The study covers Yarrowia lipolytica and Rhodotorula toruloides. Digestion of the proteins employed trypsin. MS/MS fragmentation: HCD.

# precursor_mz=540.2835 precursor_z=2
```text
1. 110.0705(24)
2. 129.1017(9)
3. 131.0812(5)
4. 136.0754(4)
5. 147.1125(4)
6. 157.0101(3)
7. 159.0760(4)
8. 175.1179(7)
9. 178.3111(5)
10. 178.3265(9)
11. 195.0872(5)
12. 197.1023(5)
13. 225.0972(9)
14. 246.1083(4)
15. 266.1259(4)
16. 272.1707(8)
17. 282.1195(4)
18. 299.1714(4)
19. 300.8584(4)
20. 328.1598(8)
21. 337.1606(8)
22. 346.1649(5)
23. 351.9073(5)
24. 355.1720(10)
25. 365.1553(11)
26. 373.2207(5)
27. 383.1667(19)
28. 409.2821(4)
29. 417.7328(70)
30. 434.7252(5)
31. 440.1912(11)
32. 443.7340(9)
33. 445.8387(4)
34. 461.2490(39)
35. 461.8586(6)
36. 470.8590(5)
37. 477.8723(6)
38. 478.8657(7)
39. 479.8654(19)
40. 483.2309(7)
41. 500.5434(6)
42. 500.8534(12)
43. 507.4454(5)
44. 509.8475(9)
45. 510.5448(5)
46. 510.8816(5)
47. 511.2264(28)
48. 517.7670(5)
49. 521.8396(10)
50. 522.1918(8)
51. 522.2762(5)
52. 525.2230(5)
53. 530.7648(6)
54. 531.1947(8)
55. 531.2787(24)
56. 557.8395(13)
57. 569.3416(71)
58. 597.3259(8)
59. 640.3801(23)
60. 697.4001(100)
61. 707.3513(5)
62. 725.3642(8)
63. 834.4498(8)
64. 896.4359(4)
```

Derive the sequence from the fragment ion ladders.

A precursor at m/z 540.2835 with charge 2+ means a neutral mass of 1078.552 Da.

From a start of water plus a proton (19.018), the y ions read from the C-terminal end:
y1 175.1179: +156.1001 = R
y2 272.1707: +97.0528 = P
y3 373.2207: +101.0500 = T
y5 569.3416: +196.1209 = a gap that could be P + V
y6 640.3801: +71.0385 = A
y7 697.4001: +57.0200 = G
y8 834.4498: +137.0497 = H
From the last y ion to the intact peptide (MH+): 245.11 = residues not identified by this step

b ladder as read from the N-terminus, with a proton (1.007) as the base:
b2 159.0760: +158.0687 = a gap that could be A + S, or G + T
b3 246.1083: +87.0323 = S
b4 383.1667: +137.0584 = H
b5 440.1912: +57.0245 = G
b6 511.2264: +71.0352 = A
b8 707.3513: +196.1249 = a gap that could be P + V
Whole peptide (MH+, less water) minus the last b ion: 354.20 = residues not identified by this step

From these steps alone: (158.0687 Da)SHGA(196.1249 Da)TPR.

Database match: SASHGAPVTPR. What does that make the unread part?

158.0687: SA, 158.069 by calculation
196.1249: PV, 196.121 by calculation
Calculated mass 1078.552 Da; observed 1078.552 Da.

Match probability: 0.99
Fragment annotation: imm. H (110.0705), a2 (131.0812), b2 (159.0760), y1 (175.1179), internal HG (195.0872), internal SH-CO (197.1023), internal SH (225.0972), b3 (246.1083), internal HGA (266.1259), y2 (272.1707), internal SHG (282.1195), a4 (355.1720), b4-H2O (365.1553), y3 (373.2207), b4 (383.1667), y8(2+) (417.7328), b5 (440.1912), y9(2+) (461.2490), a6 (483.2309), b6 (511.2264), parent-H2O(2+) (531.2787), y5 (569.3416), y6 (640.3801), y7 (697.4001), b8 (707.3513), y8 (834.4498)